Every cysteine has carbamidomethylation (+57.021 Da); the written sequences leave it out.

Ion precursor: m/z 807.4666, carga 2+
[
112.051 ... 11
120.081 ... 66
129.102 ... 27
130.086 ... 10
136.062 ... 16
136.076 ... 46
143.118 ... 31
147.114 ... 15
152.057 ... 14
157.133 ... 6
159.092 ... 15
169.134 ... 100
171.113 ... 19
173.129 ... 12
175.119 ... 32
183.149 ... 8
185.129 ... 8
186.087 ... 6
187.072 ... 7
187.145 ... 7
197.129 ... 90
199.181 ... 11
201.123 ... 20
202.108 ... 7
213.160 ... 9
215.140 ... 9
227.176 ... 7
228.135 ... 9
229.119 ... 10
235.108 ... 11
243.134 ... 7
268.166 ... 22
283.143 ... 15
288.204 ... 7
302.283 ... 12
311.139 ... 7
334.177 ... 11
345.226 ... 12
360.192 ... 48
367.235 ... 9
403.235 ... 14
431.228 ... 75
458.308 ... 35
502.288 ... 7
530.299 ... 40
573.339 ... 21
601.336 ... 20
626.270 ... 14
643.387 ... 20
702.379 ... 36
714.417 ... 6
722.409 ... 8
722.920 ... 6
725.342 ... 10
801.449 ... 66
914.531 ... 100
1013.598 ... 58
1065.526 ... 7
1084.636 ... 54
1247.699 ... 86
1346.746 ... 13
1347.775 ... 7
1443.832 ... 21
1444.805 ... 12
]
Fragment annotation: y1 = 175.119, y2 = 288.204, y3 = 345.226, y4 = 458.308, y5 = 573.339, y6 = 702.379, y7 = 801.449, y8 = 914.531, y9 = 1013.598, y10 = 1084.636, y11 = 1247.699, y13 = 1443.832, y13++ = 722.409, b2 = 171.113, b3 = 268.166, b4 = 367.235, b5 = 530.299, b6 = 601.336, a2 = 143.118, internal VP-CO = 169.134, internal VP = 197.129, internal VE-CO = 201.123, internal VL = 213.160, internal VE = 229.119, internal YA = 235.108, internal VYA = 334.177, internal PVY = 360.192, internal PVYA = 431.228, internal PVYAVL = 643.387, immonium Y = 136.076
Candidate: AVPVYAVLVEDIGLR
Chance of being right: 0.99
Mass error: -0.1 ppm; Matched intensity: 73%; Bond coverage: 13 of 14; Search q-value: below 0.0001; Measured neutral mass: 1612.919 Da; Residues whose order the peaks leave open: A1-V2

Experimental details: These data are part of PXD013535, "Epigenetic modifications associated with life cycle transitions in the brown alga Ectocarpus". The sample was prepared from Ectocarpus siliculosus. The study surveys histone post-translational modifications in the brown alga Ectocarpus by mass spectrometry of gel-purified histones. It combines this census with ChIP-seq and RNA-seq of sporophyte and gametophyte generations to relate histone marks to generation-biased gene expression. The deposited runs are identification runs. The sample: strain: Ec32; material: histones from isolated nuclei; extract: acid-extracted histones, SDS-PAGE gel band, protease digest. The peptides result from digestion with trypsin. MS2 spectra: HCD, acquired on Q Exactive HF-X.